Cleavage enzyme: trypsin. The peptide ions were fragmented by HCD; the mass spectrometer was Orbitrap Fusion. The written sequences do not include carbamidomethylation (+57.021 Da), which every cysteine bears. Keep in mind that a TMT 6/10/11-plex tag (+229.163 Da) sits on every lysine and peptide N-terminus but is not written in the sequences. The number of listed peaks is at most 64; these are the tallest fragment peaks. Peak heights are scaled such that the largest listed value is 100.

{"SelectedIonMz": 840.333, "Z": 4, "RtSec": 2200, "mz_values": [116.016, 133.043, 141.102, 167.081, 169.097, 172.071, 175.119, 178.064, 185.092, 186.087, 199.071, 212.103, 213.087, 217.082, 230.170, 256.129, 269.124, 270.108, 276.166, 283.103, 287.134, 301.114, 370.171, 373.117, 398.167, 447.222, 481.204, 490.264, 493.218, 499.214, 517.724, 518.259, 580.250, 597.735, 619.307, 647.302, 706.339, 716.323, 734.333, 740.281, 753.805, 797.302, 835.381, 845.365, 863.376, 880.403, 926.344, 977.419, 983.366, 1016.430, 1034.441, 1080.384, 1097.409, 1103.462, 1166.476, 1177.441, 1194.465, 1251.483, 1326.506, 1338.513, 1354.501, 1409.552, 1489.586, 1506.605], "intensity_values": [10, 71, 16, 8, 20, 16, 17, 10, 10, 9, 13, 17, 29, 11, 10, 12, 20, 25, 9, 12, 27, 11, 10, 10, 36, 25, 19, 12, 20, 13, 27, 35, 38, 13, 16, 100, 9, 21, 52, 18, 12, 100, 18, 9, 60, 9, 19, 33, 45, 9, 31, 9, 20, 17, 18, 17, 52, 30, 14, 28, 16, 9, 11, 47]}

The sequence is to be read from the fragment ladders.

The uncharged mass of the precursor at m/z 840.333 (4+) is 3357.303 Da.

The y series is read from the C-terminus and starts from water plus a proton (19.018):
y1 175.119: +156.101 = R
y2 276.166: +101.047 = T
y4 493.218: +217.052 = a gap that could be C(+57.02) + G
y5 580.250: +87.032 = S
y6 740.281: +160.031 = C(+57.02)
y7 797.302: +57.021 = G
y8 926.344: +129.042 = E
y9 983.366: +57.022 = G
y10 1097.409: +114.043 = N
y12 1251.483: +154.074 = a gap that could be G + P
y13 1338.513: +87.030 = S
y14 1409.552: +71.039 = A
y15 1506.605: +97.053 = P
Whole peptide (MH+) minus the last y ion: 1851.71 = residues left unassigned

b series (read from the N-terminus; start 1.007, a proton):
b2 447.222: +446.215 = a gap that could be C(+57.02) + G, after taking off the terminal +229.16
b3 518.259: +71.037 = A
b4 647.302: +129.043 = E
b5 734.333: +87.031 = S
b6 863.376: +129.043 = E
b7 977.419: +114.043 = N
b8 1034.441: +57.022 = G
b9 1194.465: +160.024 = C(+57.02)
b10 1354.501: +160.036 = C(+57.02)

The complement of y 1506.605 lies 498.21 from b 1354.501: residues left unassigned

Partial sequence: <gap 446.215>AESENGCC<gap 498.21>PAS<gap 154.074>NGEGCS<gap 217.052>TR.

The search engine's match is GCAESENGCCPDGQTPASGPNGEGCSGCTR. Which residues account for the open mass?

446.215 Da is [TMT6plex]-GC[Carbamidomethyl], whose residues add up to 446.215.
498.21 Da is PDGQT, whose residues add up to 498.207.
154.074 Da is GP, whose residues add up to 154.074.
217.052 Da is GC[Carbamidomethyl], whose residues add up to 217.052.
Total: 3357.301 Da calculated, 3357.303 Da from the precursor.

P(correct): 99%
Assignments:
175.119  y1
276.166  y2
493.218  y4
580.250  y5
740.281  y6
797.302  y7
926.344  y8
983.366  y9
1097.409  y10
597.735  y11^2+
1251.483  y12
1338.513  y13
1409.552  y14
1506.605  y15
753.805  y15^2+
447.222  b2
518.259  b3
647.302  b4
734.333  b5
863.376  b6
977.419  b7
1034.441  b8
1194.465  b9
1354.501  b10
1080.384  y10-17
1489.586  y15-17
716.323  b5-18
845.365  b6-18
1016.430  b8-18
1177.441  b9-17
490.264  a3
619.307  a4
706.339  a5
835.381  a6
1166.476  a9
1326.506  a10
141.102  int PA-28
169.097  int PA
172.071  int NG
185.092  int PD-28
186.087  int GQ
199.071  int ES-18
212.103  int PN
213.087  int PD
217.082  int ES
256.129  int PAS
269.124  int GPN
270.108  int PDG
283.103  int ENG-18
287.134  int GQT
301.114  int ENG
373.117  int CPD
398.167  int PDGQ
499.214  int PDGQT
133.043  imm. C(cam)
230.170  tag ion